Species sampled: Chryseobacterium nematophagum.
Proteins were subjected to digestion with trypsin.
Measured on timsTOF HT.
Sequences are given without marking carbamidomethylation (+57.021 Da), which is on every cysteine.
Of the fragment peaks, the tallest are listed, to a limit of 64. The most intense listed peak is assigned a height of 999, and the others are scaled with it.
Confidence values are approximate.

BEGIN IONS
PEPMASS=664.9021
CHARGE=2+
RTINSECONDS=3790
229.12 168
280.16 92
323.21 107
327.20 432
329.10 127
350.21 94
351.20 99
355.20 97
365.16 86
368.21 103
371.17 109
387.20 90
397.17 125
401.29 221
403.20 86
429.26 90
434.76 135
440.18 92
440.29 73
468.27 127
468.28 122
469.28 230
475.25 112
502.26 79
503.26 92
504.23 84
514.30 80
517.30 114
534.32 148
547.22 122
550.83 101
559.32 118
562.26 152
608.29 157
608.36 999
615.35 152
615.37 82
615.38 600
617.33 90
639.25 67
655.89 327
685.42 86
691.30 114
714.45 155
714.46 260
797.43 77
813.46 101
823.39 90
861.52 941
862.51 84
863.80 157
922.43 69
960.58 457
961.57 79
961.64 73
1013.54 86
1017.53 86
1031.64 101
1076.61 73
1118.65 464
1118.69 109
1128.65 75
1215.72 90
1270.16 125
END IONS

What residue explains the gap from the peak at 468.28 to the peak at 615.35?
The gap comes to 147.07. The residue that fits is phenylalanine (F), residue mass 147.07.

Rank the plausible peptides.
LPSAVFVVDILR (99%)

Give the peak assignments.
{"int DI": 229.12, "b3-H2O+": 280.16, "b4-H2O+": 351.20, "y3+": 401.29, "a5+": 440.29, "b5+": 468.28, "y10-H2O++": 550.83, "y11++": 608.36, "b6+": 615.35, "y5+": 615.38, "precursor-H2O++": 655.89, "y6+": 714.45, "y7+": 861.52, "y8+": 960.58, "y9+": 1031.64, "y10+": 1118.65, "y11+": 1215.72}